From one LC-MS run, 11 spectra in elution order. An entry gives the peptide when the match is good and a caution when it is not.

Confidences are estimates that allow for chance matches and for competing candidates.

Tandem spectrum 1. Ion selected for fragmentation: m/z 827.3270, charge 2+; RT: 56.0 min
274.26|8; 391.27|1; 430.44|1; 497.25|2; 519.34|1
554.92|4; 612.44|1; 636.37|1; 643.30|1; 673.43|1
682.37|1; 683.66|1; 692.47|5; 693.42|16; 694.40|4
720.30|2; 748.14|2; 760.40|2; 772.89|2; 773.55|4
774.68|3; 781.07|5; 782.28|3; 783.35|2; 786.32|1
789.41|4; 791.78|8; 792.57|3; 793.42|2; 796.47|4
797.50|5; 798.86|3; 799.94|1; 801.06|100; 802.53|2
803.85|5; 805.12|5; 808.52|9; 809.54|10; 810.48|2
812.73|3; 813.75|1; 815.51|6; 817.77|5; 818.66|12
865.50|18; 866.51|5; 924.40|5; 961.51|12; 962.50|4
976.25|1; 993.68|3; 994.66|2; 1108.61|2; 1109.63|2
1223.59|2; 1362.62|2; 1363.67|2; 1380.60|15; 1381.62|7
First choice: [Formyl]-IEC[Carbamidomethyl]DDKGDGSC[Carbamidomethyl]DVR
Confidence: 0.85
Measured neutral mass: 1652.639 Da
Ion assignments: 274.26 [y2]; 636.37 [y5]; 693.42 [y6]; 808.52 [y7]; 865.50 [y8]; 993.68 [y9]; 497.25 [y9²⁺]; 554.92 [y10²⁺]; 1223.59 [y11]; 692.47 [y12²⁺]; 789.41 [b6]; 961.51 [b8]; 1380.60 [b12]; 1362.62 [b12-H2O]; 818.66 [precursor-H2O²⁺]; 694.40 [y6 M+1]; 866.51 [y8 M+1]; 962.50 [b8 M+1]; 994.66 [y9 M+1]; 1363.67 [b12-H2O M+1]; 1381.62 [b12 M+1]

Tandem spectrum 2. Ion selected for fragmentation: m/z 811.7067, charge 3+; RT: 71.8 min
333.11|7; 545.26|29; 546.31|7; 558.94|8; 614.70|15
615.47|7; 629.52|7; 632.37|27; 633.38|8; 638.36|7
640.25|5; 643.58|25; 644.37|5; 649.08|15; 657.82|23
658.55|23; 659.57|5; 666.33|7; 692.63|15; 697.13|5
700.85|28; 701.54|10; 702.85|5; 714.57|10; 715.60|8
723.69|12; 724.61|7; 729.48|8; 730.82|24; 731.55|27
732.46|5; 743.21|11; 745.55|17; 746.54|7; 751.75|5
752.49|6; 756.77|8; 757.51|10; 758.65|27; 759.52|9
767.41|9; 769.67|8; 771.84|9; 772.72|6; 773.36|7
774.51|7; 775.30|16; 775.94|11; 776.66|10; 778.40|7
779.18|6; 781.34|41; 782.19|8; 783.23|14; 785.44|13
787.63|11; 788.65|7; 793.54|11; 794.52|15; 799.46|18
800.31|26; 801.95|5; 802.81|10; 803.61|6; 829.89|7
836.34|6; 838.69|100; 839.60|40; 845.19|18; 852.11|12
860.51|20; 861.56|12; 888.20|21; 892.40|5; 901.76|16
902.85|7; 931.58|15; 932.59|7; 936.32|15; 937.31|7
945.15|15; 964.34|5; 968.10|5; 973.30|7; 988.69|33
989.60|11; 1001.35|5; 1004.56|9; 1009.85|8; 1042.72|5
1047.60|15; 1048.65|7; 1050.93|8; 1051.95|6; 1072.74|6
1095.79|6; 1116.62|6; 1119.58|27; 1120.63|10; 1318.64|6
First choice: LKETC[Carbamidomethyl]VSGEDPTQGADLSPDE[Carbamidomethyl]K
Confidence: 0.65
Competing matches: LKETC[Carbamidomethyl]VSGEDPTQGADLSPD[Carbamidomethyl]EK 0.10
Measured neutral mass: 2432.098 Da
Ion assignments under the best match: 333.11 [y2]; 545.26 [y4]; 745.55 [y6]; 860.51 [y7]; 931.58 [y8]; 988.69 [y9]; 1116.62 [y10]; 657.82 [y12²⁺]; 852.11 [y16²⁺]; 731.55 [b6]; 1004.56 [b9]; 1119.58 [b10]; 723.69 [b13²⁺]; 787.63 [b15²⁺]; 845.19 [b16²⁺]; 945.15 [b18²⁺]; 632.37 [y5 or b5]; 714.57 [b13-H2O²⁺ or b6-NH3]; 901.76 [y17²⁺ or b17²⁺]; 546.31 [y4 M+1]; 732.46 [b6 M+1]; 746.54 [y6 M+1]; 861.56 [y7 M+1]; 932.59 [y8 M+1]; 989.60 [y9 M+1]; 1120.63 [b10 M+1]

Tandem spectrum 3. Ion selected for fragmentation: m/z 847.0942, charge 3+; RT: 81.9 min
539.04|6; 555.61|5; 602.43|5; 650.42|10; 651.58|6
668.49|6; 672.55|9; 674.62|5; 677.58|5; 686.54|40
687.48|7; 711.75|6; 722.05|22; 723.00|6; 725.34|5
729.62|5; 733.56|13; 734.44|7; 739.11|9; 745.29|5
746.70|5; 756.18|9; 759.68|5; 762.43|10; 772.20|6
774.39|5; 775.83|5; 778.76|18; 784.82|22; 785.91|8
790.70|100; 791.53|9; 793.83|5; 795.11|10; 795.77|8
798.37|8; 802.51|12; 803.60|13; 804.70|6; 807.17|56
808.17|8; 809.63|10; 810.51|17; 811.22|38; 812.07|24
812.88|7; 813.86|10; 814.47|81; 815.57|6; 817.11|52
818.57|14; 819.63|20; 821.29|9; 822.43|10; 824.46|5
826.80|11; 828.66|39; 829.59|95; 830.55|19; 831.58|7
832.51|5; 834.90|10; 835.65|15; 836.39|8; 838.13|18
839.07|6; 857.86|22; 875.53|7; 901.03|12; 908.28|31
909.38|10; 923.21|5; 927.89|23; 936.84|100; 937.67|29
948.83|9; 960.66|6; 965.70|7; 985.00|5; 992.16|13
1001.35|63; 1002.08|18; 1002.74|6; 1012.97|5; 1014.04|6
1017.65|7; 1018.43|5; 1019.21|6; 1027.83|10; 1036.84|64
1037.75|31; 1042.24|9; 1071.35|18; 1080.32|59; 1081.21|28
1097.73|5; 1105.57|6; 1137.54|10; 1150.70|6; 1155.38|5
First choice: LGPLSAEGTTGLAPAGQTSE[Carbamidomethyl]ESRPR
Confidence: 0.35
Competing matches: LGPLSAEGTTGLAPAGQTSEE[Carbamidomethyl]SRPR 0.35
Measured neutral mass: 2538.261 Da
Ion assignments under the best match: 686.54 [y12²⁺]; 722.05 [y13²⁺]; 778.76 [y14²⁺]; 807.17 [y15²⁺]; 908.28 [y17²⁺]; 936.84 [y18²⁺]; 1001.35 [y19²⁺]; 1036.84 [y20²⁺]; 1080.32 [y21²⁺]; 790.70 [y23³⁺]; 668.49 [b7]; 725.34 [b8]; 1097.73 [b12]; 650.42 [b7-H2O]; 651.58 [b7-H2O M+1]

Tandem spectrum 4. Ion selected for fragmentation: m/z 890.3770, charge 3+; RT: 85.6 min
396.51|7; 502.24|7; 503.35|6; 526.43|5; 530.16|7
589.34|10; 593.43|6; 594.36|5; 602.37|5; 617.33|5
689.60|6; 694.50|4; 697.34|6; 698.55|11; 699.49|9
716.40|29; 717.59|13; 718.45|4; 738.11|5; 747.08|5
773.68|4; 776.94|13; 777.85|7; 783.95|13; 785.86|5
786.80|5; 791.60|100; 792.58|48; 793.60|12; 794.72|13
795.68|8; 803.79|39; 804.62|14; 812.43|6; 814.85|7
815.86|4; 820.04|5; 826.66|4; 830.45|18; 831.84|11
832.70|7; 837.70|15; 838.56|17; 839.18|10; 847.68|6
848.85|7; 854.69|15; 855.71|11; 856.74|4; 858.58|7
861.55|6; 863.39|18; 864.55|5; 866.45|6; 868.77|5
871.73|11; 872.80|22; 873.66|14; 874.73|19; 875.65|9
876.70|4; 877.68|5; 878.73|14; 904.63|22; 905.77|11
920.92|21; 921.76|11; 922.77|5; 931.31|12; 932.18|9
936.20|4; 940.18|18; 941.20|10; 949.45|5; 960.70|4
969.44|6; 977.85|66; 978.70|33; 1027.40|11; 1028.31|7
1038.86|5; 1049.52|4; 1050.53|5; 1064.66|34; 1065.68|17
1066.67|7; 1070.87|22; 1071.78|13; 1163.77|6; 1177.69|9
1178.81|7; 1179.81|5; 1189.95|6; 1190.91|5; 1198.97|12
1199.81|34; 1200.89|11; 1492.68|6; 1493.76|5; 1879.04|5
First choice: GTNPC[Carbamidomethyl]SVNN[Deamidated]GDC[Carbamidomethyl]SQLC[Carbamidomethyl]LPTSETTR
Confidence: 0.75
Competing matches: GTNPC[Carbamidomethyl]SVNNGDC[Carbamidomethyl]SQ[Deamidated]LC[Carbamidomethyl]LPTSETTR 0.20
Measured neutral mass: 2668.109 Da
Ion assignments under the best match: 593.43 [y5]; 694.50 [y6]; 791.60 [y7]; 396.51 [y7²⁺]; 904.63 [y8]; 1064.66 [y9]; 1177.69 [y10]; 776.94 [y13²⁺]; 977.85 [y17²⁺]; 1027.40 [y18²⁺]; 1070.87 [y19²⁺]; 1198.97 [y21²⁺]; 617.33 [b6]; 716.40 [b7]; 830.45 [b8]; 1492.68 [b14]; 747.08 [b14²⁺]; 803.79 [b15²⁺]; 940.18 [b17²⁺]; 812.43 [b8-H2O]; 794.72 [b15-H2O²⁺]; 874.73 [b16-H2O²⁺]; 589.34 [a6 or y10²⁺]; 717.59 [b7 M+1]; 792.58 [y7 M+1]; 905.77 [y8 M+1]; 1065.68 [y9 M+1]; 1178.81 [y10 M+1]; 1493.76 [b14 M+1]

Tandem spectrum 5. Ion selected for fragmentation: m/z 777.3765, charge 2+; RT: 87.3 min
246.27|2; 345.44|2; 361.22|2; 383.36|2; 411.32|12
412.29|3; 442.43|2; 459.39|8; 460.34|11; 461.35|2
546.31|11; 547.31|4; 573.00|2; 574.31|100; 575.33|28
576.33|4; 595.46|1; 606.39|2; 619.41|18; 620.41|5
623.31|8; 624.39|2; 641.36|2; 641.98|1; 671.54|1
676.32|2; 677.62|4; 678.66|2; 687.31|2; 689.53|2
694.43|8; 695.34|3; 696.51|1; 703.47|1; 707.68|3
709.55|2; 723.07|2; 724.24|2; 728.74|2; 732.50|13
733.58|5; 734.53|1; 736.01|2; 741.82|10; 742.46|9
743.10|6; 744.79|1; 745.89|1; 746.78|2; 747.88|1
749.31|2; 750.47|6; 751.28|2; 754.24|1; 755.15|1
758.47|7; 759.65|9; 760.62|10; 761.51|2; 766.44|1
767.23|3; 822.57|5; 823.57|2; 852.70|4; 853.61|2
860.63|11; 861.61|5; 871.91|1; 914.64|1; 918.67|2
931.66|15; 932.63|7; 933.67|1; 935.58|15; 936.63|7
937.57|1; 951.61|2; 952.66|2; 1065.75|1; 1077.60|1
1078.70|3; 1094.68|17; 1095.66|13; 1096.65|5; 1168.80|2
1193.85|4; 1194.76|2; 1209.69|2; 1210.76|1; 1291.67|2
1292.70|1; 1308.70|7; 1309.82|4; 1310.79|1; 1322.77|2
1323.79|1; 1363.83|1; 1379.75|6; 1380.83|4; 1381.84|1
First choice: [Carbamidomethyl]-SSEVYAQLC[Carbamidomethyl]NVAR
Confidence: 0.45
Competing matches: SSE[Carbamidomethyl]VYAQLC[Carbamidomethyl]NVAR 0.30
Measured neutral mass: 1552.738 Da
Ion assignments under the best match: 459.39 [y4]; 619.41 [y5]; 732.50 [y6]; 860.63 [y7]; 931.66 [y8]; 1094.68 [y9]; 1193.85 [y10]; 361.22 [b3]; 460.34 [b4]; 623.31 [b5]; 694.43 [b6]; 822.57 [b7]; 935.58 [b8]; 1308.70 [b11]; 1379.75 [b12]; 606.39 [b5-NH3]; 1078.70 [b9-NH3]; 1291.67 [b11-NH3]; 461.35 [b4 M+1]; 620.41 [y5 M+1]; 624.39 [b5 M+1]; 695.34 [b6 M+1]; 733.58 [y6 M+1]; 823.57 [b7 M+1]; 861.61 [y7 M+1]; 932.63 [y8 M+1]; 936.63 [b8 M+1]; 1194.76 [y10 M+1]; 1292.70 [b11-NH3 M+1]; 1309.82 [b11 M+1]; 1380.83 [b12 M+1]

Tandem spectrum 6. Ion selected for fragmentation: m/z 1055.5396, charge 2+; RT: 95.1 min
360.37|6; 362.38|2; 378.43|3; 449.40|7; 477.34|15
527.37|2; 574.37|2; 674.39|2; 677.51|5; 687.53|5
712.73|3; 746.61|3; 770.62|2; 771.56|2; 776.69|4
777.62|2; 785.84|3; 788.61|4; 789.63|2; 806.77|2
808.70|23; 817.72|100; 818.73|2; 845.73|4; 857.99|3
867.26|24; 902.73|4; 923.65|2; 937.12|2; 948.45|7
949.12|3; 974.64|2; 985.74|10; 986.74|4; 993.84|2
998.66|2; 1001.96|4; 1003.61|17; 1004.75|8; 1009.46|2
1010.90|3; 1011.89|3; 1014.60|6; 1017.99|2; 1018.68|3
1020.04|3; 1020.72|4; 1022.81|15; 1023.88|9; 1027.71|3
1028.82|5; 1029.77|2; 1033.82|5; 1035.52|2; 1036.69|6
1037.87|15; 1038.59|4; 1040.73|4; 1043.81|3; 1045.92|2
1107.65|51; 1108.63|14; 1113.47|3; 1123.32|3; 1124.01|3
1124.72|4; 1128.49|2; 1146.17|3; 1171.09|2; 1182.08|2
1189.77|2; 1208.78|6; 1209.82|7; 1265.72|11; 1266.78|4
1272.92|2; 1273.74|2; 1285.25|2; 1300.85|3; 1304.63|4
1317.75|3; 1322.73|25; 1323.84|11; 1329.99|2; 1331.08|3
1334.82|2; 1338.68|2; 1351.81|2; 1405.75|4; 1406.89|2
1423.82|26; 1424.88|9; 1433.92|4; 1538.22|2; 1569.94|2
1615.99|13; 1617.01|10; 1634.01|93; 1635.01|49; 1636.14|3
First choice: ITYVPITGGTPSM[Oxidation]VTVD[Carbamidomethyl]GTK
Confidence: 0.60
Measured neutral mass: 2109.065 Da
Ion assignments: 677.51 [y6]; 923.65 [y8]; 1107.65 [y10]; 1208.78 [y11]; 1265.72 [y12]; 1322.73 [y13]; 1423.82 [y14]; 1634.01 [y16]; 817.72 [y16²⁺]; 867.26 [y17²⁺]; 378.43 [b3]; 574.37 [b5]; 687.53 [b6]; 788.61 [b7]; 902.73 [b9]; 1003.61 [b10]; 1334.82 [b13]; 1433.92 [b14]; 1304.63 [y13-H2O]; 808.70 [y16-H2O²⁺]; 360.37 [b3-H2O]; 770.62 [b7-H2O]; 985.74 [b10-H2O]; 1615.99 [b16-H2O]; 449.40 [a4]; 477.34 [y4 or b4]; 789.63 [b7 M+1]; 986.74 [b10-H2O M+1]; 1004.75 [b10 M+1]; 1108.63 [y10 M+1]; 1266.78 [y12 M+1]; 1323.84 [y13 M+1]; 1424.88 [y14 M+1]; 1617.01 [b16-H2O M+1]; 1635.01 [y16 M+1]

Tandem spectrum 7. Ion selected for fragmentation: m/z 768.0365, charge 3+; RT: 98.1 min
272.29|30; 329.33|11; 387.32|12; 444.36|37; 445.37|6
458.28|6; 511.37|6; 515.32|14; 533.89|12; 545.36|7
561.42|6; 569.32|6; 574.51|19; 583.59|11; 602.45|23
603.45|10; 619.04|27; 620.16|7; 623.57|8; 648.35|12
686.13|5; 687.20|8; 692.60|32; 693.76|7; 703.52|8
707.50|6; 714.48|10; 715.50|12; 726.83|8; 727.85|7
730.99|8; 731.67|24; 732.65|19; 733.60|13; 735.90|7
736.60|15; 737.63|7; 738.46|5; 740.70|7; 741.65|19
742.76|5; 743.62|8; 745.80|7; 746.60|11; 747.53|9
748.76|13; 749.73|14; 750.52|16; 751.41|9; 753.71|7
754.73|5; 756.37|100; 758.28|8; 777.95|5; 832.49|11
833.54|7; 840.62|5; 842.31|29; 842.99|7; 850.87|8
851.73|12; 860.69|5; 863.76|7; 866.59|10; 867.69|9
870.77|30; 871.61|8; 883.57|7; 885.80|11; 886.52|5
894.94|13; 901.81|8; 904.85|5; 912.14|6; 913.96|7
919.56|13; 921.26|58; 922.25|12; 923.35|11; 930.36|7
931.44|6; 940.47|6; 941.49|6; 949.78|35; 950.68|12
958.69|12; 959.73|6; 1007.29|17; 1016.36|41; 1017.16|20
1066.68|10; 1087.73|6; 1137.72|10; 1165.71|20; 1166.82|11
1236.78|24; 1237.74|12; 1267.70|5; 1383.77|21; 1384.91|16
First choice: NPLGEGPVSNTVAFSTESAD[Carbamidomethyl]PR
Confidence: 0.60
Competing matches: NPLGEGPVSNTVAFSTE[Carbamidomethyl]SADPR 0.10
Measured neutral mass: 2301.088 Da
Ion assignments under the best match: 272.29 [y2]; 444.36 [y3]; 515.32 [y4]; 602.45 [y5]; 832.49 [y7]; 919.56 [y8]; 1137.72 [y10]; 511.37 [b5]; 1165.71 [b12]; 583.59 [b12²⁺]; 1383.77 [b14]; 692.60 [b14²⁺]; 1016.36 [b20²⁺]; 714.48 [y6-NH3]; 746.60 [b8-H2O]; 574.51 [b12-H2O²⁺]; 921.26 [b19-H2O²⁺]; 1007.29 [b20-H2O²⁺]; 533.89 [b11²⁺ or y9²⁺]; 619.04 [y11²⁺ or b13²⁺]; 1066.68 [b11 or y9]; 1236.78 [b13 or y11]; 445.37 [y3 M+1]; 603.45 [y5 M+1]; 1166.82 [b12 M+1]; 1384.91 [b14 M+1]

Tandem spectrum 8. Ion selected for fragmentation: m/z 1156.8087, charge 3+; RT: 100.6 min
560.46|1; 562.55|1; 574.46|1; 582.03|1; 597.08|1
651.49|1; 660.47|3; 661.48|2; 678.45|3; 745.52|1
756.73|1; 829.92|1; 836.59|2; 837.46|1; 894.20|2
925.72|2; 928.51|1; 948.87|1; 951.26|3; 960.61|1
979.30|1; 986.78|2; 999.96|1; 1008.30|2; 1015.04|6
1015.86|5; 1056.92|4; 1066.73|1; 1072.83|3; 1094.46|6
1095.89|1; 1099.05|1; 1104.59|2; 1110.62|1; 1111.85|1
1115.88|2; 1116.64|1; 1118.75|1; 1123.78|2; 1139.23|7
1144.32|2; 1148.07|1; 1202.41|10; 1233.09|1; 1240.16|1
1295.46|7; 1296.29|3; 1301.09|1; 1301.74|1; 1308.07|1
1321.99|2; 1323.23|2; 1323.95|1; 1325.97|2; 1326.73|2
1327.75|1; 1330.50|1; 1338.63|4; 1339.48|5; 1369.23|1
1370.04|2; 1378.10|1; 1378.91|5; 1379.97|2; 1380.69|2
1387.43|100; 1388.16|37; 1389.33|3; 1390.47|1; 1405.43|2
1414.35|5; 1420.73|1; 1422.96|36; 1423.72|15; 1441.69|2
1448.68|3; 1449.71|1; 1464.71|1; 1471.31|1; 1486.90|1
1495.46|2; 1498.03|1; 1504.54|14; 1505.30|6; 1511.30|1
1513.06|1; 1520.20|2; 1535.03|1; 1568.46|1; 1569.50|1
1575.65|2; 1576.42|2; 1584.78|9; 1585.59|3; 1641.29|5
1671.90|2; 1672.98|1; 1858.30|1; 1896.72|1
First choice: unidentified
Measured neutral mass: 3467.404 Da

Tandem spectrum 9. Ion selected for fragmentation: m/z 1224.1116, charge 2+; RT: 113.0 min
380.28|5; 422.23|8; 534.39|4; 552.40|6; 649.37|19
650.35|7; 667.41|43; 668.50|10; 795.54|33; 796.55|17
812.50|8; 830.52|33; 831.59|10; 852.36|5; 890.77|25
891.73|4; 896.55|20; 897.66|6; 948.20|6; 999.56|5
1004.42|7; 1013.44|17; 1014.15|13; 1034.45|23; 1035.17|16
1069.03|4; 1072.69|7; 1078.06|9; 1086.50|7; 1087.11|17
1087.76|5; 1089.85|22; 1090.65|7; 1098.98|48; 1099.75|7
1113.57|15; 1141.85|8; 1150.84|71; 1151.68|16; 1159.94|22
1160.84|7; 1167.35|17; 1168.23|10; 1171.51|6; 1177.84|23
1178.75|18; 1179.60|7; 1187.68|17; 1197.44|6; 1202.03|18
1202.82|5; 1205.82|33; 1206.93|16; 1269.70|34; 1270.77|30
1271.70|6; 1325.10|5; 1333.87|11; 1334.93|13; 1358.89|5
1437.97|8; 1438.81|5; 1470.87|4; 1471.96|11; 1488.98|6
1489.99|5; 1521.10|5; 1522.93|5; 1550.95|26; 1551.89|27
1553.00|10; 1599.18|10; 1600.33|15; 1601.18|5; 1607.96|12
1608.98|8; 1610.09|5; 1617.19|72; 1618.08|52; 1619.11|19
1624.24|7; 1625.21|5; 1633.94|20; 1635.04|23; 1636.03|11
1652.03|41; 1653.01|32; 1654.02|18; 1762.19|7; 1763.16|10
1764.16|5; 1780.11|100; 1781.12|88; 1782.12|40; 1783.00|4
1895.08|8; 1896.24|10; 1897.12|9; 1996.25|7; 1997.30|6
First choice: LHEATDYPWRPALTPFEFQK picked at isotope +1
Confidence: 0.60
Competing matches: LHEATDYPWRPALTPFEFQ[Deamidated]K 0.05
Measured neutral mass: 2446.209 Da (M+1 peak)
Ion assignments under the best match: 795.54 [y6]; 896.55 [y7]; 1177.84 [y10]; 1333.87 [y11]; 1617.19 [y13]; 1780.11 [y14]; 890.77 [y14²⁺]; 1895.08 [y15]; 948.20 [y15²⁺]; 1996.25 [y16]; 1034.45 [y17²⁺]; 1098.98 [y18²⁺]; 1167.35 [y19²⁺]; 380.28 [b3]; 552.40 [b5]; 667.41 [b6]; 830.52 [b7]; 1113.57 [b9]; 1269.70 [b10]; 1437.97 [b12]; 1550.95 [b13]; 1652.03 [b14]; 1896.24 [b16]; 1013.44 [b17²⁺]; 1150.84 [b19²⁺]; 1762.19 [y14-H2O]; 1089.85 [y18-H2O²⁺]; 649.37 [b6-H2O]; 812.50 [b7-H2O]; 1633.94 [b14-H2O]; 1635.04 [b14-NH3]; 1522.93 [a13]; 650.35 [b6-H2O M+1]; 668.50 [b6 M+1]; 796.55 [y6 M+1]; 831.59 [b7 M+1]; 897.66 [y7 M+1]; 1178.75 [y10 M+1]; 1270.77 [b10 M+1]; 1438.81 [b12 M+1]; 1551.89 [b13 M+1]; 1618.08 [y13 M+1]; 1636.03 [b14-NH3 M+1]; 1653.01 [b14 M+1]; 1781.12 [y14 M+1]; 1897.12 [b16 M+1]; 1997.30 [y16 M+1]

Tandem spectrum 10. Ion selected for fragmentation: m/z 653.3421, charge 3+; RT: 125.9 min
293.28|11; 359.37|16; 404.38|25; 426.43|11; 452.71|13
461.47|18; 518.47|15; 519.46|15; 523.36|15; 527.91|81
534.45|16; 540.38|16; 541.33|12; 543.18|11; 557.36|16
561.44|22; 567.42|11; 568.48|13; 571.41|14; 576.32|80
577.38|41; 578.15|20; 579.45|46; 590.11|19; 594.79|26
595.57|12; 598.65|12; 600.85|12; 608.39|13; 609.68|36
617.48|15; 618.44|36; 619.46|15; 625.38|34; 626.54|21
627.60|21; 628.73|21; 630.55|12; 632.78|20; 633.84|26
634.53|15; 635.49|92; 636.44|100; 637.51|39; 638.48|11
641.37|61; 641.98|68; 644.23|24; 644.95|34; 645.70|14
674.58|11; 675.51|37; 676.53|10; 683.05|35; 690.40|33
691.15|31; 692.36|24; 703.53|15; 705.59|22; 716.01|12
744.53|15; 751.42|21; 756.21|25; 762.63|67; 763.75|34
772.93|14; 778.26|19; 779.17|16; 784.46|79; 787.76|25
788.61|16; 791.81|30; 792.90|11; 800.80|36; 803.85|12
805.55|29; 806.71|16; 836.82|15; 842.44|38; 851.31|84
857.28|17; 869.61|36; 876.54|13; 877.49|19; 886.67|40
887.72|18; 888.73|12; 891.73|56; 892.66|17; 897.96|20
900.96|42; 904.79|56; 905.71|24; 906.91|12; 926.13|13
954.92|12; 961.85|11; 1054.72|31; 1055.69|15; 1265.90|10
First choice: ASVTGYLLVYESVD[Carbamidomethyl]GTVK
Confidence: 0.70
Measured neutral mass: 1957.004 Da
Ion assignments: 404.38 [y4]; 576.32 [y5]; 675.51 [y6]; 762.63 [y7]; 891.73 [y8]; 1054.72 [y9]; 527.91 [y9²⁺]; 690.40 [y12²⁺]; 800.80 [y14²⁺]; 851.31 [y15²⁺]; 900.96 [y16²⁺]; 359.37 [b4]; 579.45 [b6]; 805.55 [b8]; 904.79 [b9]; 534.45 [b10²⁺]; 778.26 [b14²⁺]; 857.28 [b16²⁺]; 744.53 [y7-H2O]; 561.44 [b6-H2O]; 674.58 [b7-H2O]; 683.05 [b13-H2O²⁺]; 577.38 [y5 M+1]; 676.53 [y6 M+1]; 763.75 [y7 M+1]; 892.66 [y8 M+1]; 905.71 [b9 M+1]; 1055.69 [y9 M+1]

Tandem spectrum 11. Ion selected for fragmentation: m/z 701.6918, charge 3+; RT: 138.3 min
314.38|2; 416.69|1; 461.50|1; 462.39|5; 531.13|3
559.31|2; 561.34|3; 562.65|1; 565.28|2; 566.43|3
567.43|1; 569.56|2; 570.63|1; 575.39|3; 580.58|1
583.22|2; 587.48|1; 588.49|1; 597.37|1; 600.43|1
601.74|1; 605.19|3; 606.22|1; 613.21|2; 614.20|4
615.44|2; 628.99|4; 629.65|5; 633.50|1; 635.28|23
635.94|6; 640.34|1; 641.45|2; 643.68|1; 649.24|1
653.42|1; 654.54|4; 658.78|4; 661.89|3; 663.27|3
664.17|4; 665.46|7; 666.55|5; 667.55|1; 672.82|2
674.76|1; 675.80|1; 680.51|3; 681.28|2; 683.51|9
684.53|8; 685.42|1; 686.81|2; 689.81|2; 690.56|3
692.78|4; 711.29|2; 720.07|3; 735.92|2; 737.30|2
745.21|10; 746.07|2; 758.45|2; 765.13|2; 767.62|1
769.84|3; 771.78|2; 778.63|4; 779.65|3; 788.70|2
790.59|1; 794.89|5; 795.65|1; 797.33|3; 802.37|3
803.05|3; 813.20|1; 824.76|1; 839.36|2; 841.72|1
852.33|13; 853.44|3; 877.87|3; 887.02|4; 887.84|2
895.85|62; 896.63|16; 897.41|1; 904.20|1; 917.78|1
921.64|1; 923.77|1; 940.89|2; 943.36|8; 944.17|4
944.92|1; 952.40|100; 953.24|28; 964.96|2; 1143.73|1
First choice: SLLSDVEE[Carbamidomethyl]LVEKENQASR
Confidence: 0.40
Competing matches: SLLSDVE[Carbamidomethyl]ELVEKENQASR 0.15; SLLSDVEELVE[Carbamidomethyl]KENQASR 0.15
Measured neutral mass: 2102.054 Da
Ion assignments under the best match: 575.39 [y5]; 680.51 [y11²⁺]; 745.21 [y12²⁺]; 852.33 [y14²⁺]; 895.85 [y15²⁺]; 952.40 [y16²⁺]; 635.28 [y16³⁺]; 314.38 [b3]

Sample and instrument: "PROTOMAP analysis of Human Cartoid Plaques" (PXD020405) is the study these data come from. Sample from Homo sapiens. Recorded for this sample: material: carotid atherosclerotic plaque tissue; clinical group: carotid atherosclerosis; method: SDS-PAGE in-gel tryptic digest, label-free LC-MS/MS; fraction: gel band 1. The proteins were cleaved with trypsin. Ion dissociation was performed by CID. Expect fragment mass errors of up to 0.5 m/z.